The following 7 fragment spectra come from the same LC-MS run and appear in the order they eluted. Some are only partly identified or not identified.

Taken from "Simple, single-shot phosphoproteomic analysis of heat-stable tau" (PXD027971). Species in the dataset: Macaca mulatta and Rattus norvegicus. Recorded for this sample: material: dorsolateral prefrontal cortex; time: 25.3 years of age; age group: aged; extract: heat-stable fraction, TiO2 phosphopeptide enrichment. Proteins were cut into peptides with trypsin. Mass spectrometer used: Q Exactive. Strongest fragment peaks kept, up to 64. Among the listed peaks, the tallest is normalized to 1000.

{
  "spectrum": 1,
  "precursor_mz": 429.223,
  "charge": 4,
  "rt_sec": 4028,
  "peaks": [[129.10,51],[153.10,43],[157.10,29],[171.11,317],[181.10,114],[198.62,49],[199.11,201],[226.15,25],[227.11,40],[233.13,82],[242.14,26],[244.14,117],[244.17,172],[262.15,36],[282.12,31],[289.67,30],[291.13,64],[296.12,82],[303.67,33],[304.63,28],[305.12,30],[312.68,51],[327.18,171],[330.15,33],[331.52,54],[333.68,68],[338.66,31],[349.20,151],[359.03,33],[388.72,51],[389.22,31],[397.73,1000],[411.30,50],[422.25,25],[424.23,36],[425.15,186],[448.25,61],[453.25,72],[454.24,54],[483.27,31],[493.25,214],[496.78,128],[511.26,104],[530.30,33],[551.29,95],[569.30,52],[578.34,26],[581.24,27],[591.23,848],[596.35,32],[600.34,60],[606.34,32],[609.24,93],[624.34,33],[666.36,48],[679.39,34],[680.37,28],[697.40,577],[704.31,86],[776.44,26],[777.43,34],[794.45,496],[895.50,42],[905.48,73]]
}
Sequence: SRT(+79.97)PSLPTPPAREPK
Confidence in the match: high
Chemical formula: C71H121N22O25P
Intensity explained: 81%
From protein: Microtubule-associated protein tau (MAPT, P57786)
Protein positions: 228-242
Protein's organism: Macaca mulatta
Peaks accounted for: y1-H2O 129.10, int PT-CO 171.11, int PT-H2O 181.10, int PT 199.11, y2-H2O 226.15, b2-NH3 227.11, b2 244.14, y2 244.17, b5-H2O²⁺ 296.12, b5²⁺ 305.12, b6-H3PO4²⁺ 312.68, b3-H3PO4 327.18, y9³⁺ 331.52, y6²⁺ 349.20, y7-H2O²⁺ 388.72, y7²⁺ 397.73, int PPAR 422.25, b4-H3PO4 424.23, b3 425.15, y8²⁺ 448.25, int PARE 454.24, y9²⁺ 496.78, b5-H3PO4 511.26, int PPARE 551.29, a5 581.24, b5-H2O 591.23, y5 600.34, b5 609.24, b6-H3PO4 624.34, y6-H2O 679.39, y6-NH3 680.37, y6 697.40, b6-H2O 704.31, y7-H2O 776.44, y7-NH3 777.43, y7 794.45, y8 895.50

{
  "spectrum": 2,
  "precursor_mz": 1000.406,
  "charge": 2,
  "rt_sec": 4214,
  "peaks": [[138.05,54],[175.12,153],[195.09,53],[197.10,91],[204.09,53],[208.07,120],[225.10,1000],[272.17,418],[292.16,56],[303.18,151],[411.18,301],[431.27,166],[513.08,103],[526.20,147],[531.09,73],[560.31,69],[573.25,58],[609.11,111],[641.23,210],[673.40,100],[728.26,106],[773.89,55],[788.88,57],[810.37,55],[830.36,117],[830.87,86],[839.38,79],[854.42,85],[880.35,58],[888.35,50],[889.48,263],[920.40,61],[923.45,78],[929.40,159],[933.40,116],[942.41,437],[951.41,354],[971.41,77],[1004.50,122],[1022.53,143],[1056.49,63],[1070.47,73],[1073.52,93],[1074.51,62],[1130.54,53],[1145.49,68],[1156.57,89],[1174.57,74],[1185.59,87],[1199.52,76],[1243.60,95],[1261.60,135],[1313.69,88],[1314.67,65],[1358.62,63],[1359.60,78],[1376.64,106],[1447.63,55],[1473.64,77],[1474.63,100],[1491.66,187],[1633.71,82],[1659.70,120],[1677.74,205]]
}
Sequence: SHWDDSTS(+79.97)DSELEKGAR
Confidence in the match: fairly high
Close rivals: SHWDDST(+79.97)SDSELEKGAR [very low]
The doubt is over which residue is modified.
Chemical formula: C78H119N24O36P
Intensity explained: 51%
Peaks accounted for for the first candidate: y1 175.12, a2 197.10, b2 225.10, y3 303.18, b3 411.18, y4 431.27, b4 526.20, y5 560.31, b5 641.23, y6 673.40, b6 728.26, y15-H3PO4²⁺ 839.38, y15²⁺ 888.35, y8 889.48, parent-H3PO4²⁺ 951.41, y9 1004.50, y10-H3PO4 1073.52, y11-H3PO4 1174.57, y12-H3PO4 1261.60, y13-H3PO4 1376.64, y14-H3PO4 1491.66, y15-H3PO4 1677.74

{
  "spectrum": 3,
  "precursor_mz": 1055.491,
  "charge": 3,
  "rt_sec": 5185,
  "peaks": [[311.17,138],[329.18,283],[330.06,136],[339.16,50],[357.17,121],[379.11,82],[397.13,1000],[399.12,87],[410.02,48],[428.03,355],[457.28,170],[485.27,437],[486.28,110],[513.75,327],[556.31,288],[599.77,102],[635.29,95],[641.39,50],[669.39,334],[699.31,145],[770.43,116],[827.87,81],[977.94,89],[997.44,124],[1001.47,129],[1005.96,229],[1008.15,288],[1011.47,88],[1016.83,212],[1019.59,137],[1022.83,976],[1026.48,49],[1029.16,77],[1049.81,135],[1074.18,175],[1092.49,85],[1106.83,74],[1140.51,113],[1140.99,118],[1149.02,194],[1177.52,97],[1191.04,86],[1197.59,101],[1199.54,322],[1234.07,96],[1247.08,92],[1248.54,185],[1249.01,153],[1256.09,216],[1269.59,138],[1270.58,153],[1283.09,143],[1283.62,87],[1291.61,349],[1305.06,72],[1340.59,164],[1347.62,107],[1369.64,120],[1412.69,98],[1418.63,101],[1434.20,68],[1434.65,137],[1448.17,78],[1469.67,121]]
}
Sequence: KAEGVALTNATGAVES(+79.97)TSQAGDRGSVSSYDR
Confidence in the match: low
Close rivals: KAEGVALTNATGAVESTS(+79.97)QAGDRGSVSSYDR [very low]; KAEGVALTNATGAVEST(+79.97)SQAGDRGSVSSYDR [very low]
The doubt is over which residue is modified.
From protein: Protein kinase C and casein kinase substrate in neurons protein 1 (PACSIN1, G7MRS0)
Protein positions: 322-352
Protein's organism: Macaca mulatta
Peaks accounted for for the first candidate: b3-H2O 311.17, b3 329.18, int AEGV 357.17, b5 485.27, y9²⁺ 513.75, b6 556.31, y11²⁺ 599.77, y12²⁺ 635.29, a7 641.39, b7 669.39, y13²⁺ 699.31, b8 770.43, y16-H3PO4²⁺ 827.87, y20-H3PO4²⁺ 1005.96, parent-H3PO4³⁺ 1022.83, y9 1026.48, parent-NH3³⁺ 1049.81, y22²⁺ 1140.99, y23-H3PO4²⁺ 1149.02, y24-H3PO4²⁺ 1199.54, y24²⁺ 1248.54, y25-H3PO4²⁺ 1256.09, y12 1269.59, y26-H3PO4²⁺ 1291.61, y25²⁺ 1305.06, y26²⁺ 1340.59, b28-H2O²⁺ 1347.62, y28-H3PO4²⁺ 1369.64, y28²⁺ 1418.63, y30-H3PO4²⁺ 1469.67

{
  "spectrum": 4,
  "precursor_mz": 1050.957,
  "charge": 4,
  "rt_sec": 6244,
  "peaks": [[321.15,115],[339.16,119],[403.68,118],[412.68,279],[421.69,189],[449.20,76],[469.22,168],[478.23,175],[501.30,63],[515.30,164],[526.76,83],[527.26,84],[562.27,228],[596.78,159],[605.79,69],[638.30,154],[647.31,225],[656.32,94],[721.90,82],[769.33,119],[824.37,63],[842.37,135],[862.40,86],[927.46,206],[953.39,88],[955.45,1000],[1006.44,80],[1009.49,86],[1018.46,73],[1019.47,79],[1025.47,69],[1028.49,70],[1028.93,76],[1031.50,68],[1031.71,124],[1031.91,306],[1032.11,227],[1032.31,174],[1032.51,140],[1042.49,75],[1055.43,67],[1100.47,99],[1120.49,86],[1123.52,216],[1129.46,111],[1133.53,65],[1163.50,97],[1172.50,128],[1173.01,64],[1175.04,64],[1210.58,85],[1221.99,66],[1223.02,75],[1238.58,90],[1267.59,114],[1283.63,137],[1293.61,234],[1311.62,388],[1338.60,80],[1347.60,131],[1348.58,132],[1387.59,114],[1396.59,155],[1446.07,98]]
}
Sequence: SRGEHSSTLPASTPSYTSGTS(+79.97)PTSLSSLEEDSDSS(+79.97)PSRR
Confidence in the match: very low
Close rivals: SRGEHSSTLPASTPSYTSGTSPTSLS(+79.97)SLEEDSDSS(+79.97)PSRR [very low]; SRGEHSSTLPASTPSYTSGTSPTS(+79.97)LSSLEEDSDSS(+79.97)PSRR [very low]; SRGEHSSTLPASTPSYTSGTSPTSLSS(+79.97)LEEDSDSS(+79.97)PSRR [very low]
The doubt is over which residue is modified.
Peaks accounted for for the first candidate: b8-H2O²⁺ 412.68, b8²⁺ 421.69, int TPSY 449.20, b9-H2O²⁺ 469.22, b9²⁺ 478.23, y4 515.30, b10²⁺ 526.76, b10²⁺ isotope 527.26, b11²⁺ 562.27, b12-H2O²⁺ 596.78, b12²⁺ 605.79, b13-H2O²⁺ 647.31, b13²⁺ 656.32, y6 769.33, b8 842.37, a9 927.46, b9 955.45, y20-H3PO4²⁺ 1100.47, y22-H3PO4²⁺ 1172.50, b12 1210.58, y23-H3PO4²⁺ 1223.02, a13 1283.63, b13-H2O 1293.61, b13 1311.62, y26-H3PO4²⁺ 1396.59

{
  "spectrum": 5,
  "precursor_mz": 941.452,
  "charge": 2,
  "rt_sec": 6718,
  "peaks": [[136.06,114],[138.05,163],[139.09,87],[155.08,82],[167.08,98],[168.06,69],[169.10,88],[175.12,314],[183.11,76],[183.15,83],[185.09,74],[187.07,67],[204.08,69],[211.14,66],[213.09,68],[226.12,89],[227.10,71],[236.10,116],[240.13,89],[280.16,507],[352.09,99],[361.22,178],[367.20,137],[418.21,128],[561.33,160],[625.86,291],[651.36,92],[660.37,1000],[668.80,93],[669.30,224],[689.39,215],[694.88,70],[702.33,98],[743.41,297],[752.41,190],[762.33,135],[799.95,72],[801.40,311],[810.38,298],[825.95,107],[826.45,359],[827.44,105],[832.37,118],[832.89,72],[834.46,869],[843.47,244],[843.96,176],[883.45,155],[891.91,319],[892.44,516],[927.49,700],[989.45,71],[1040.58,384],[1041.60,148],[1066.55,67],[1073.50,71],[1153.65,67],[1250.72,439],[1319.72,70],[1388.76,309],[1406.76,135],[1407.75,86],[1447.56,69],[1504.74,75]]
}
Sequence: S(+79.97)LPSS(+79.97)PLLTHQSISVR
Confidence in the match: high
Chemical formula: C75H130N22O30P2
Intensity explained: 49%
Peaks accounted for: int PS-H2O 167.08, y1 175.12, b2-H3PO4 183.11, int LP-CO 183.15, int PS 185.09, int LP 211.14, b3-H3PO4 280.16, int PSS(+79.97) 352.09, y3 361.22, b4-H3PO4 367.20, y5 561.33, y11²⁺ 625.86, y12-H3PO4²⁺ 660.37, y6 689.39, y14-H3PO4²⁺ 752.41, y14²⁺ 801.40, y7 826.45, y8 927.49, y9 1040.58, y10 1153.65, y11 1250.72, y12-H3PO4 1319.72, y13-H3PO4 1406.76, y13 1504.74

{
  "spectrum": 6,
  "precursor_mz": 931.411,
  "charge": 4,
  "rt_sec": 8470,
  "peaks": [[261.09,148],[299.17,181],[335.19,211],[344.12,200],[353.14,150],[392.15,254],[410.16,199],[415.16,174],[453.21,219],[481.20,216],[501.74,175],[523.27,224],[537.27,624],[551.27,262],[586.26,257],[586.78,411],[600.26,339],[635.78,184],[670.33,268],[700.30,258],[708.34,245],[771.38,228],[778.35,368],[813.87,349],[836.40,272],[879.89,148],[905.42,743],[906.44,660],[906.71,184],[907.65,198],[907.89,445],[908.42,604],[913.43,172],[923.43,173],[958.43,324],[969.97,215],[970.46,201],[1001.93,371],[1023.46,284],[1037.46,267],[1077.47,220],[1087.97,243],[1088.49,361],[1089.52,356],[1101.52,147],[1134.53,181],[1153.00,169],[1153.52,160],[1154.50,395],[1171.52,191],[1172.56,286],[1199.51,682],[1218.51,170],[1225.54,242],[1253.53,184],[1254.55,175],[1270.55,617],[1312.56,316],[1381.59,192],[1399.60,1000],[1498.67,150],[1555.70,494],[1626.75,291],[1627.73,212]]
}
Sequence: EPGSGAARQS(+79.97)PVAMETASTGMAGVSSAMDHTFSTTSK
Confidence in the match: medium
Close rivals: EPGS(+79.97)GAARQSPVAMETASTGMAGVSSAMDHTFSTTSK [very low]
The doubt is over which residue is modified.
From protein: Reticulon (RTN1, I2CY00)
Protein positions: 62-98
Protein's organism: Macaca mulatta
Peaks accounted for for the first candidate: int ME 261.09, y3 335.19, b4-H2O 353.14, b5-H2O 410.16, b6-H2O 481.20, y5 523.27, b12-H2O²⁺ 600.26, b13-H2O²⁺ 635.78, y6 670.33, y13²⁺ 700.30, b8-H2O 708.34, y7 771.38, y15²⁺ 778.35, y16²⁺ 813.87, b9-H2O 836.40, y18²⁺ 907.89, b10-H3PO4 923.43, y19²⁺ 958.43, y20²⁺ 1001.93, y9 1023.46, y21²⁺ 1037.46, y22²⁺ 1087.97, y10 1154.50, b12-H2O 1199.51, y11 1225.54, y25²⁺ 1253.53, b13-H2O 1270.55, y12 1312.56, y13-H2O 1381.59, y13 1399.60, y14 1498.67, y15 1555.70, y16 1626.75, y33-H3PO4²⁺ 1627.73

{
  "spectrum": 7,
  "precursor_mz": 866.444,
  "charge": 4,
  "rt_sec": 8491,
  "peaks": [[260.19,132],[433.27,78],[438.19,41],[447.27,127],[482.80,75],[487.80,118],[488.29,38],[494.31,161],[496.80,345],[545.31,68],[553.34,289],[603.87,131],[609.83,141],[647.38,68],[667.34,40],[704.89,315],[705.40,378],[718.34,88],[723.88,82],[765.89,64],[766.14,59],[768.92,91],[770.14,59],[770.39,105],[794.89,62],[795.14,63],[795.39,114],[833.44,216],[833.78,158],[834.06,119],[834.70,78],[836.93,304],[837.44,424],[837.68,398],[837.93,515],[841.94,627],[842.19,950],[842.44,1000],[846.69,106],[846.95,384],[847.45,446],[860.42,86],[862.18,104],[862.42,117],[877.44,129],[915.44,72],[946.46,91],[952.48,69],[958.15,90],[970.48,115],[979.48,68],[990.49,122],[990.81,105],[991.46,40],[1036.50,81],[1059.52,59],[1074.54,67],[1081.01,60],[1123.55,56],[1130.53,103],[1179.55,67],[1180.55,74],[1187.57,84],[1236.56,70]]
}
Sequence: RRPTPATLVLTSDQSS(+79.97)PEIDEDRIPNPHLK
Confidence in the match: fairly high
Close rivals: RRPTPATLVLTSDQS(+79.97)SPEIDEDRIPNPHLK [very low]
The doubt is over which residue is modified.
Chemical formula: C145H241N44O52P
Intensity explained: 71%
From protein: Protein phosphatase 1 regulatory subunit 1A (EGK_03740, A0A8J8XGA7)
Protein positions: 32-61
Protein's organism: Macaca mulatta
Peaks accounted for for the first candidate: y2 260.19, b8²⁺ 447.27, y8²⁺ 487.80, b9-NH3²⁺ 488.29, y4 494.31, b9²⁺ 496.80, y9²⁺ 545.31, b10²⁺ 553.34, b11²⁺ 603.87, y10²⁺ 609.83, b12²⁺ 647.38, y11²⁺ 667.34, b13²⁺ 704.89, y6 705.40, y12²⁺ 723.88, b14²⁺ 768.92, y14²⁺ 836.93, y14²⁺ isotope 837.44, y14²⁺ 2nd isotope 837.93, parent-H3PO4⁴⁺ 841.94, parent-H3PO4⁴⁺ isotope 842.19, parent-H3PO4⁴⁺ 2nd isotope 842.44, b16-H3PO4²⁺ 846.95, b16-H3PO4²⁺ isotope 847.45, parent-NH3⁴⁺ 862.18, b25³⁺ 952.48, b26³⁺ 990.49, y18-H3PO4²⁺ 1036.50, y20-H3PO4²⁺ 1130.53, b21²⁺ 1187.57, b22-NH3²⁺ 1236.56